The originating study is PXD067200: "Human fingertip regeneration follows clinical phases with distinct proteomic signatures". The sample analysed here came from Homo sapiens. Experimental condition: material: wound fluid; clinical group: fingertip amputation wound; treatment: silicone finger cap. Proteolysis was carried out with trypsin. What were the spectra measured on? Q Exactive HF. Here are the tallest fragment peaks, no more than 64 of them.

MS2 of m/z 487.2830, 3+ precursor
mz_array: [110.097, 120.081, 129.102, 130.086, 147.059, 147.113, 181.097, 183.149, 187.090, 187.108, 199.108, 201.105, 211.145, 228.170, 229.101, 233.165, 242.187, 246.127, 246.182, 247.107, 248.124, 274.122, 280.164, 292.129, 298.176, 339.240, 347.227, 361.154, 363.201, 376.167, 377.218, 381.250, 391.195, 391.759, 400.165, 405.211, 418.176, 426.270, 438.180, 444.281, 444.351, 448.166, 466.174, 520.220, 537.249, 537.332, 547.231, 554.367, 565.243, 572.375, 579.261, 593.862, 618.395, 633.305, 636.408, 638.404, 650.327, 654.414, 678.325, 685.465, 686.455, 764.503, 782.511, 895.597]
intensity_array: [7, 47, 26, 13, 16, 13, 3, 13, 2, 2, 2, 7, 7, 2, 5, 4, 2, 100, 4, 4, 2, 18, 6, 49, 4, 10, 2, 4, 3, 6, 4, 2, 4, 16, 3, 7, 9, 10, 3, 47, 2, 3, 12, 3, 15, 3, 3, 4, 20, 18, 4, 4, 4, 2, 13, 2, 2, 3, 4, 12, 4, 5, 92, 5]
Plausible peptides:
  [Carbamyl]-MVSGFIPLKPTVK [0.85]
Formula: C68H114N16O17S
Theoretical neutral mass: 1458.8269 Da
Bond coverage: 11 of 12
Residues whose order the peaks leave open: M1-V2
Fragment matches:
147.11,y1
246.18,y2
347.23,y3
444.28,y4
572.38,y5
685.47,y6
782.51,y7
391.76,y7²⁺
895.60,y8
593.86,y11²⁺
274.12,b2
361.15,b3
418.18,b4
565.24,b5
678.33,b6
129.10,y1-H2O
130.09,y1-NH3
228.17,y2-H2O
426.27,y4-H2O
554.37,y5-H2O
764.50,y7-H2O
400.17,b4-H2O
547.23,b5-H2O
147.06,a1
246.13,a2
537.25,a5
181.10,int. PT-H2O
183.15,int. IP-CO
187.11,int. VS
199.11,int. PT
211.15,int. IP
242.19,int. LK
280.16,int. PTV-H2O
292.13,int. SGF
298.18,int. PTV
339.24,int. PLK
391.20,int. VSGF
405.21,int. SGFI
636.41,int. PLKPTV
120.08,imm. F